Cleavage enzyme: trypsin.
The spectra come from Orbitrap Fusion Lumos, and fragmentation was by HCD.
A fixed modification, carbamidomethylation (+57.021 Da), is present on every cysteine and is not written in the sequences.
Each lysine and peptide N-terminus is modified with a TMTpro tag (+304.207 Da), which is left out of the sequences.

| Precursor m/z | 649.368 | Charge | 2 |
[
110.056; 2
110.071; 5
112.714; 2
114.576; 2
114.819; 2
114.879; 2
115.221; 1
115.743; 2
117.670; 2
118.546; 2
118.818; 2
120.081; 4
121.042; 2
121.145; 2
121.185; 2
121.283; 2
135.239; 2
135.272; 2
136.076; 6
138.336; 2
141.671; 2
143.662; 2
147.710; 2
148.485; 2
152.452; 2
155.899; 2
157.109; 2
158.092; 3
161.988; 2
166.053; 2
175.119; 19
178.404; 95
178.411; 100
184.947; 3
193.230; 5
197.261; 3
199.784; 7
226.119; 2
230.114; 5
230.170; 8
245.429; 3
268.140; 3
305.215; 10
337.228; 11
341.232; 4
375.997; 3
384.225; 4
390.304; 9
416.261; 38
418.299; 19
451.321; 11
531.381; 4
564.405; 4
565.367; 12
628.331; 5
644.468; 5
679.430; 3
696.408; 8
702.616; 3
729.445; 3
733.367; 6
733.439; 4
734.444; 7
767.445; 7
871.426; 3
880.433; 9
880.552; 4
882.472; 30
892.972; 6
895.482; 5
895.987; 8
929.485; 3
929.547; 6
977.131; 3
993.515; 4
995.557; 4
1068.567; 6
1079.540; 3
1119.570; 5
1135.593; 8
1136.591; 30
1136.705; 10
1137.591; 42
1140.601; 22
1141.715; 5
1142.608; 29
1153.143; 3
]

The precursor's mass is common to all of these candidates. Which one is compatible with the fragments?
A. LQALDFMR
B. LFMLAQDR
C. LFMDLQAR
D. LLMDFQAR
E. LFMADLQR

Answer: E
Matched b and y ions: 3 for A, 6 for B, 6 for C, 4 for D and 10 for E.

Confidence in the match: 99%
Fragment ions:
immonium F	120.081
y1-H2O	157.109
y1-NH3	158.092
y1	175.119
intact tag	305.215
a1	390.304
y3	416.261
b1	418.299
b2	565.367
b3	696.408
y6	733.367
b4	767.445
y7	880.433
b5	882.472
b6	995.557